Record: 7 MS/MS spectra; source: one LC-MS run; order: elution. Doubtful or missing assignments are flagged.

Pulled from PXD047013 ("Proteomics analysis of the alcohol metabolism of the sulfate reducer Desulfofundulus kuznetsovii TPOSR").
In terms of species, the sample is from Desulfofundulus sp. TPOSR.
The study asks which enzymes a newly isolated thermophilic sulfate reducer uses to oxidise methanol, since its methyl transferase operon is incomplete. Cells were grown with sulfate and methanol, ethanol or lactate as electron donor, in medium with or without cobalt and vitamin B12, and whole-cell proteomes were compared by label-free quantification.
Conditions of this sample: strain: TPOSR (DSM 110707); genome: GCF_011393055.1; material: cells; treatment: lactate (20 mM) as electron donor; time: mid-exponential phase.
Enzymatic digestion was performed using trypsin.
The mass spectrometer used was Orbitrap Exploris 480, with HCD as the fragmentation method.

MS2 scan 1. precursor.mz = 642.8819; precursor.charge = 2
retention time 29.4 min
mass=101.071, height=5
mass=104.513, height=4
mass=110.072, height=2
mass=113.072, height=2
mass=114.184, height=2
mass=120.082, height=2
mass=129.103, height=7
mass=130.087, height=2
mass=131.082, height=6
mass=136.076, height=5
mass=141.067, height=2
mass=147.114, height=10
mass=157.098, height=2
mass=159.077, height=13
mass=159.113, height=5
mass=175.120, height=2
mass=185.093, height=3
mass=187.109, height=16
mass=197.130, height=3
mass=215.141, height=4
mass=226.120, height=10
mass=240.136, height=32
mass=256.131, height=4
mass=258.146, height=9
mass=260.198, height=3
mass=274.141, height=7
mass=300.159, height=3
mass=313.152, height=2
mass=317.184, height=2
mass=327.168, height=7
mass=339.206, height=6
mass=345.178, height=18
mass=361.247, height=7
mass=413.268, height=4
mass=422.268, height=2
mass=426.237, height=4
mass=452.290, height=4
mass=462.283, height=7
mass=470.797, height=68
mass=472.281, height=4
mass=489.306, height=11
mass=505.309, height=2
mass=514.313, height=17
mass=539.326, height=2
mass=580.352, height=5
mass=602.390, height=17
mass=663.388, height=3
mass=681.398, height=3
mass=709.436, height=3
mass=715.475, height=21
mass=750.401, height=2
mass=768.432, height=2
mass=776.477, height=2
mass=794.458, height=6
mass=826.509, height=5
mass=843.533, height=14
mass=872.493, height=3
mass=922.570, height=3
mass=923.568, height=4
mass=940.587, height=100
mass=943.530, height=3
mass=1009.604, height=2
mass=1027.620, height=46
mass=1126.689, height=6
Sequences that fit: {"ASVSPQLLQTLK": "almost certain"}
Modified residues: none; Backbone bonds with an ion: 10 of 11
Ion assignments:
101.071 → Imm-Q
129.103 → y1-H2O+
130.087 → y1-NH3+
131.082 → a2+
141.067 → b2-H2O+
147.114 → y1+
157.098 → SP-CO internal
159.077 → b2+
159.113 → SV-CO internal
185.093 → SP internal
187.109 → SV internal
197.130 → TL-H2O internal
215.141 → TL internal
226.120 → PQ internal
240.136 → b3-H2O+
256.131 → SVS-H2O internal
258.146 → b3+
260.198 → y2+
274.141 → SVS internal
313.152 → SPQ internal
317.184 → a4+
327.168 → b4-H2O+
339.206 → PQL internal
345.178 → b4+
361.247 → y3+
413.268 → y7-H2O++
422.268 → y7++
426.237 → SPQL internal
452.290 → PQLL internal
462.283 → y8-NH3++
470.797 → y8++
472.281 → y4-NH3+
489.306 → y4+
505.309 → y9-H2O++
514.313 → y9++
580.352 → PQLLQ internal
602.390 → y5+
681.398 → PQLLQT internal
715.475 → y6+
826.509 → y7-NH3+
843.533 → y7+
922.570 → y8-H2O+
923.568 → y8-NH3+
940.587 → y8+
1009.604 → y9-H2O+
1027.620 → y9+
1126.689 → y10+

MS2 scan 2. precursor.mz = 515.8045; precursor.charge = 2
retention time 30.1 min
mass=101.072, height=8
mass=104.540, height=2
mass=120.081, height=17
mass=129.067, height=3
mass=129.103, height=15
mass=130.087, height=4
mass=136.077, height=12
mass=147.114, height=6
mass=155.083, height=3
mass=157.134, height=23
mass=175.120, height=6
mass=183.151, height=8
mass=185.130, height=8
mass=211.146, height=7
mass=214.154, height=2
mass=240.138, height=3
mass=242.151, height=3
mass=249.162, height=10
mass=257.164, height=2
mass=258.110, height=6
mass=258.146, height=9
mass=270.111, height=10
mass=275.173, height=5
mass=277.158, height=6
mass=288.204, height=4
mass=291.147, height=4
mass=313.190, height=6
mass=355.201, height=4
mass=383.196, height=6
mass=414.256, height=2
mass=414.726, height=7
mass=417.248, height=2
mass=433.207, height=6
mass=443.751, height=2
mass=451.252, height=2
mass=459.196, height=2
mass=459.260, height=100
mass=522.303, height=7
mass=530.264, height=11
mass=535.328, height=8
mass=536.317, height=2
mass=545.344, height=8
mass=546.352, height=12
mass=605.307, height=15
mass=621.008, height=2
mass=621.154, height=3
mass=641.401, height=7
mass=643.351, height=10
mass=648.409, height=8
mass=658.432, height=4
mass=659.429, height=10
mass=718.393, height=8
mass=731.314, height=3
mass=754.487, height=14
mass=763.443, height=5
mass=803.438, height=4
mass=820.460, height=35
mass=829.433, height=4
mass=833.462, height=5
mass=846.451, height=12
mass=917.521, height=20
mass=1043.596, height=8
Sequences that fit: {"LPGDIFIQK": "almost certain"}
Modified residues: none; Backbone bonds with an ion: 8 of 8
Ion assignments:
101.072 → Imm-Q
120.081 → Imm-F
129.103 → y1-H2O+
130.087 → y1-NH3+
147.114 → y1+
155.083 → PG internal
183.151 → a2+
211.146 → b2+
214.154 → IQ-CO internal
242.151 → IQ internal
257.164 → y2-H2O+
258.146 → y2-NH3+
270.111 → PGD internal
275.173 → y2+
355.201 → a4+
383.196 → b4+
459.260 → y8++
530.264 → PGDIF internal
535.328 → y4+
643.351 → b6+
648.409 → y5+
763.443 → y6+
803.438 → y7-NH3+
820.460 → y7+
917.521 → y8+
Apparently also in the isolation window: AIQLGMELR (2+), giving y1+ 175.120, b2+ 185.130, y2+ 288.204, b3+ 313.190, y3+ 417.248, y6+ 718.393, y7+ 846.451

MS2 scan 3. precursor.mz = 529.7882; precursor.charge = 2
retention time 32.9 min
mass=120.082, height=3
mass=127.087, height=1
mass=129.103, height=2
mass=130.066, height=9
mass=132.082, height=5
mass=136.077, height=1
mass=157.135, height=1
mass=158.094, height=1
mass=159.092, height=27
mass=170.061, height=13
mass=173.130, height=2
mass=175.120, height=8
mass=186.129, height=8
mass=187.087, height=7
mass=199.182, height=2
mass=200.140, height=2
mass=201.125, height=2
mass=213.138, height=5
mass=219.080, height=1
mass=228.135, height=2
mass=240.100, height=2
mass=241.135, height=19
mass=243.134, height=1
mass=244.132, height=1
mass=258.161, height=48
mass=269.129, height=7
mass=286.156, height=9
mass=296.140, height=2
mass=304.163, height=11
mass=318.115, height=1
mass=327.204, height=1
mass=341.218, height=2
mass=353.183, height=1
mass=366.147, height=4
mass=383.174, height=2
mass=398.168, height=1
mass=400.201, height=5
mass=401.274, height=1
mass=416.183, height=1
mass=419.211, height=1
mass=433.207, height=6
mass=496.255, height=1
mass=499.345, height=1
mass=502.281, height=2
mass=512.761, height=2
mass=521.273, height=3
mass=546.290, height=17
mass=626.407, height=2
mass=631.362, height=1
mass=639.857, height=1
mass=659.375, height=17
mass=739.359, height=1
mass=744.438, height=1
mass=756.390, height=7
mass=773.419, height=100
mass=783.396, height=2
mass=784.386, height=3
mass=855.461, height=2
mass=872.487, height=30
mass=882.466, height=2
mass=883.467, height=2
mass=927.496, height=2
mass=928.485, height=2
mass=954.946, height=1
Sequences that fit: {"WVNLLEER": "almost certain"}
Modified residues: none; Backbone bonds with an ion: 7 of 7
Ion assignments:
158.094 → y1-NH3+
159.092 → Imm-W
175.120 → y1+
200.140 → NL-CO internal
228.135 → NL internal
243.134 → LE internal
258.161 → a2+
286.156 → b2+
304.163 → y2+
327.204 → VNL internal
341.218 → NLL internal
383.174 → b3-NH3+
400.201 → b3+
416.183 → y3-NH3+
433.207 → y3+
496.255 → b4-NH3+
521.273 → p-NH3++
546.290 → y4+
659.375 → y5+
756.390 → y6-NH3+
773.419 → y6+
855.461 → y7-NH3+
872.487 → y7+

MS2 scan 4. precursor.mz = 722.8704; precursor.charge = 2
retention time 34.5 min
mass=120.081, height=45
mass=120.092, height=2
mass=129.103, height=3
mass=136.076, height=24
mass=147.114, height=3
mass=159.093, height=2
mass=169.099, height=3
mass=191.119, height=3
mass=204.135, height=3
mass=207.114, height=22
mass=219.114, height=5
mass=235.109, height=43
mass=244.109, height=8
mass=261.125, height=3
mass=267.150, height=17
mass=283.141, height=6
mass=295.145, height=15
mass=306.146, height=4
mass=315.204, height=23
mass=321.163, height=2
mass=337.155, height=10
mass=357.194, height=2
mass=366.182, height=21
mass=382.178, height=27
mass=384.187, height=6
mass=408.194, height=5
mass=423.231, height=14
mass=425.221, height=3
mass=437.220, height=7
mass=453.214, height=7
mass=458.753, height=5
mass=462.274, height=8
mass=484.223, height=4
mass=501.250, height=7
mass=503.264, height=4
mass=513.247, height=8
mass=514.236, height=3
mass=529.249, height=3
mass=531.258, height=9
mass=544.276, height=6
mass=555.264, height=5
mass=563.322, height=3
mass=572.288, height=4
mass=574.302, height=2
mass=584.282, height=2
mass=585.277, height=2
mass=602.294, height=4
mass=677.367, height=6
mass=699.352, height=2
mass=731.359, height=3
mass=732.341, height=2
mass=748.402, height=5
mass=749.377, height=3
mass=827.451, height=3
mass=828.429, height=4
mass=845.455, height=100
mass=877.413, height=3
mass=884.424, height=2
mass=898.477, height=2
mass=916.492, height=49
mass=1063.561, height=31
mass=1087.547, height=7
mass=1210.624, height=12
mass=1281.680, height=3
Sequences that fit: {"YAFFAPANTFPAK": "almost certain"}
Modified residues: none; Backbone bonds with an ion: 11 of 12
Ion assignments:
120.081 → Imm-F
129.103 → y1-H2O+
136.076 → Imm-Y
147.114 → y1+
169.099 → AP internal
191.119 → AF-CO internal
207.114 → a2+
219.114 → AF internal
235.109 → b2+
267.150 → FF-CO internal
283.141 → PAN internal
295.145 → FF internal
315.204 → y3+
366.182 → AFF internal
382.178 → b3+
384.187 → PANT internal
423.231 → y8++
437.220 → AFFA internal
458.753 → y9++
462.274 → y4+
501.250 → a4+
529.249 → b4+
531.258 → PANTF internal
563.322 → y5+
677.367 → y6+
748.402 → y7+
827.451 → y8-H2O+
828.429 → y8-NH3+
845.455 → y8+
898.477 → y9-H2O+
916.492 → y9+
1063.561 → y10+
1210.624 → y11+
1281.680 → y12+

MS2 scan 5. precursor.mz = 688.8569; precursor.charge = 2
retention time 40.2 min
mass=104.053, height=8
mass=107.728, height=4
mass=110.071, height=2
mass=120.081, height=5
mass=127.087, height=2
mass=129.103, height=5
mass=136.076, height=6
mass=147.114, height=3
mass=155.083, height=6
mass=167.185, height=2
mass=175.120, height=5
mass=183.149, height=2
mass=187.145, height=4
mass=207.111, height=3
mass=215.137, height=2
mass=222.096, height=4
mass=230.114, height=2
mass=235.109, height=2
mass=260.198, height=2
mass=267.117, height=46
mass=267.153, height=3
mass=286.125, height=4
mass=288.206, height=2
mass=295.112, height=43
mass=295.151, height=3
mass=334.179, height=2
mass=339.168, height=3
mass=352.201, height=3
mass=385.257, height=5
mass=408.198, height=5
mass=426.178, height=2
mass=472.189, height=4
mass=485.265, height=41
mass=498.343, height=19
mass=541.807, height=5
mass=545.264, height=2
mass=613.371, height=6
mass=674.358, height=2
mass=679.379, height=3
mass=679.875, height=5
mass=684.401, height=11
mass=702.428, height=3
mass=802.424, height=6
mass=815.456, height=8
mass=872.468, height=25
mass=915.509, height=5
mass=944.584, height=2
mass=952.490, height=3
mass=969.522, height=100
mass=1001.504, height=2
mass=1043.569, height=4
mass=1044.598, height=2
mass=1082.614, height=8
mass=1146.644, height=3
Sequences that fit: {"MYLPGMADLPLR": "highly likely"}
Modified residues: none; Backbone bonds with an ion: 10 of 11
Ion assignments:
104.053 → Imm-M
127.087 → PG-CO internal
136.076 → Imm-Y
155.083 → PG internal
175.120 → y1+
267.117 → a2+
286.125 → PGM internal
288.206 → y2+
295.112 → b2+
385.257 → y3+
408.198 → b3+
472.189 → PGMAD internal
485.265 → y9++
498.343 → y4+
541.807 → y10++
613.371 → y5+
684.401 → y6+
815.456 → y7+
872.468 → y8+
952.490 → y9-NH3+
969.522 → y9+
1082.614 → y10+

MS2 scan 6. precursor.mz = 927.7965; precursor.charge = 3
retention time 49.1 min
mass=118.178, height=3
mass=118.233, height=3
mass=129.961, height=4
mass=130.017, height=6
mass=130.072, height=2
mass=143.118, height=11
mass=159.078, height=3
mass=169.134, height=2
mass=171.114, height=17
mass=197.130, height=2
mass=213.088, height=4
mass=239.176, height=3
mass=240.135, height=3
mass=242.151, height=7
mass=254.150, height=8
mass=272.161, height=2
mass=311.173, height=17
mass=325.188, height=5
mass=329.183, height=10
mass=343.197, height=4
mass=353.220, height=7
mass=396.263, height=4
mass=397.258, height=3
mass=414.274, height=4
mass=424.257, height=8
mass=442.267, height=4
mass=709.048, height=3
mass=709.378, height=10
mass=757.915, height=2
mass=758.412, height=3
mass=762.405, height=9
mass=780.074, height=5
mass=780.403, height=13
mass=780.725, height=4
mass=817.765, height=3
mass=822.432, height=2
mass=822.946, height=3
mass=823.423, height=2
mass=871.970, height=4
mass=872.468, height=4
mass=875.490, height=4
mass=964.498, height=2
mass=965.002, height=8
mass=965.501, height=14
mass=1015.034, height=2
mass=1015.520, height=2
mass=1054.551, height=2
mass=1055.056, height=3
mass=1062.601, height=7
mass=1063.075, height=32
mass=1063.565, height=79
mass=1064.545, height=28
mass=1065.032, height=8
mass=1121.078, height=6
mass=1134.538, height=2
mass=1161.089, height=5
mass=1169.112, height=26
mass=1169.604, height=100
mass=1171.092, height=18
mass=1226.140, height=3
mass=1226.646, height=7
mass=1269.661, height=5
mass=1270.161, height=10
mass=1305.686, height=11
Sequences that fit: {"DFVDKIADETVGTSGEEILPFLEEK": "about even"}
Ion assignments:
762.405 → y6+
875.490 → y7+
1134.538 → b10+

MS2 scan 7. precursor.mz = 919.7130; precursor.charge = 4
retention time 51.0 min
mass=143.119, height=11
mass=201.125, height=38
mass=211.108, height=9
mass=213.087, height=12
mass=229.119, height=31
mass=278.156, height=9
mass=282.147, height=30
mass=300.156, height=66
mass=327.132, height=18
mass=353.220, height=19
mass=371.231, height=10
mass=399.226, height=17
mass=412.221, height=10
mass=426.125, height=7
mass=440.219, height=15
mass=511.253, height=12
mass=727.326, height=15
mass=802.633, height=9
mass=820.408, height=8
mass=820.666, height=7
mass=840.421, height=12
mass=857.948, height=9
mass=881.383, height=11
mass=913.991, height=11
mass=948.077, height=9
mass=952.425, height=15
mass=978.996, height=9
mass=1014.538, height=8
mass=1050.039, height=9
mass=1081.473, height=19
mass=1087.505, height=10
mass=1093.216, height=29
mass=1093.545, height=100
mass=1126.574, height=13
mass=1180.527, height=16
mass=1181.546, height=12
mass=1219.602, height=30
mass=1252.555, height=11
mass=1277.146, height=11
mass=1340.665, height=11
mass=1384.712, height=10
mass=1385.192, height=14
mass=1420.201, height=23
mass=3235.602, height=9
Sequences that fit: {"EVAVPDNLASEIPSYREKLIEAAVEADDELMMK": "highly likely"}
Modified residues: none; Backbone bonds with an ion: 10 of 32
Ion assignments:
201.125 → a2+
211.108 → b2-H2O+
213.087 → PD internal
229.119 → b2+
278.156 → y2+
282.147 → b3-H2O+
300.156 → b3+
327.132 → PDN internal
371.231 → a4+
399.226 → b4+
440.219 → PDNL internal
511.253 → PDNLA internal
820.408 → b8-H2O+
881.383 → y7+
952.425 → y8+
1081.473 → y9+
1093.216 → y29+++
1093.545 → y29+++ iso1
1180.527 → y10+
1219.602 → y21++
1340.665 → y23++